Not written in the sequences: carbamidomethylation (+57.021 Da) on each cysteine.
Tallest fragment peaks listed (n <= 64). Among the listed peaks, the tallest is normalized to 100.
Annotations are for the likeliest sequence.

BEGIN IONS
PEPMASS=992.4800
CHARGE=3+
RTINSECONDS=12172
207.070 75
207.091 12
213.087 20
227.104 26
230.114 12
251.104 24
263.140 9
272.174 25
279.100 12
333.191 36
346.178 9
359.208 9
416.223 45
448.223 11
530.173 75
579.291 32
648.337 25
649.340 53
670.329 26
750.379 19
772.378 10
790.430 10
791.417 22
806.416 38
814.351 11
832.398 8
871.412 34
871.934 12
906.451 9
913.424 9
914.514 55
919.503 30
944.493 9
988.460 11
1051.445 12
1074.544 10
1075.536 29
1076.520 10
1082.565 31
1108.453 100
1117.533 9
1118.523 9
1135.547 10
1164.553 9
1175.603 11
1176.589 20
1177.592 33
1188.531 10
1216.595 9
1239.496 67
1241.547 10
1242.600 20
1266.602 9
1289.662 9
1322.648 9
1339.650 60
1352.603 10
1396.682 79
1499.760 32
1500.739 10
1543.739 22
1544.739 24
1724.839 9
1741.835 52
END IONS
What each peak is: y2 = 272.174, y3 = 359.208, y4 = 416.223, y5 = 579.291, y7 = 806.416, y8 = 919.503, y9 = 1082.565, y10 = 1242.600, y11 = 1339.650, y11 2+ = 670.329, y12 = 1396.682, y13 = 1543.739, y13 2+ = 772.378, y15 = 1741.835, y15 2+ = 871.412, b10 = 988.460, b11 = 1135.547, y15-NH3 = 1724.839, y24-NH3 2+ = 1322.648, b8-H2O = 814.351, b9-H2O = 913.424, b11-H2O = 1117.533, b12-H2O = 1216.595, internal PTF = 346.178, internal NLYG = 448.223, y13 13C = 1544.739
Best match: TVNTGETEVGFVPTFGPCYLNLYGSPR 99%
Elemental formula: C134H199N33O42S
Calculated mass: 2974.4171 Da
Precursor mass error: +0.4 ppm
Share of listed intensity explained: 41%
Bonds covered: 14 of 26
Protein match: Myoferlin (MYOF, Q9NZM1)
Location: 485-511
Protein's organism: Homo sapiens
Observed mass: 2974.418 Da
Stretches of unproven order: T1-G10, P13-T14, N21-L22, P26-R27

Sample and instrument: Organism of origin: Homo sapiens. Peptides were fragmented with HCD.